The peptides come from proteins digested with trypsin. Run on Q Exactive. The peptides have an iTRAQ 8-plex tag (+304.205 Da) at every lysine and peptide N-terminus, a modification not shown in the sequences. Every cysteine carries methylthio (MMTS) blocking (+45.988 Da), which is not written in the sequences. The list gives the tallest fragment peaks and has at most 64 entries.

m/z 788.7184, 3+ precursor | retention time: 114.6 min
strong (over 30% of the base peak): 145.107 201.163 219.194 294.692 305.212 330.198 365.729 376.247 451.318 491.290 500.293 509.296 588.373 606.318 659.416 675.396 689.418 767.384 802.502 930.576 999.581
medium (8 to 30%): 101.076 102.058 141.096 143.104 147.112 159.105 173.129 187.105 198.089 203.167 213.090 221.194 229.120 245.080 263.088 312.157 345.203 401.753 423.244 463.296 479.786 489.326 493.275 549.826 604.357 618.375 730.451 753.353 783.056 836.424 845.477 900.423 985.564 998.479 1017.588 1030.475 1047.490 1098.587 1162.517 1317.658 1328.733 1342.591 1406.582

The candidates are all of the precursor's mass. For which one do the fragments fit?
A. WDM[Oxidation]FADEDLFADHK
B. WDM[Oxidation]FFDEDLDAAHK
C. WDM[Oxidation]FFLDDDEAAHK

B, WDM[Oxidation]FFDEDLDAAHK. Looking at matched b and y ions, we get 7 for A, 17 for B and 12 for C.

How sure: firm, 99%
Ion assignments:
ion	m/z
y1 +K	451.32
y2 +H	588.37
y2++	294.69
y3 +A	659.42
y4 +A	730.45
y4++	365.73
y5 +D	845.48
y5++	423.24
y6++ +L	479.79
y9 +DED	1317.66
b1 +W	491.29
b2 +D	606.32
b3 +M[Oxidation]	753.35
b4 +F	900.42
b5 +F	1047.49
b6 +D	1162.52
b8 +ED	1406.58
b4-CH4SO	836.42
b8-CH4SO	1342.59
a1	463.30
p-CH4SO+++	767.38
tag ion	305.21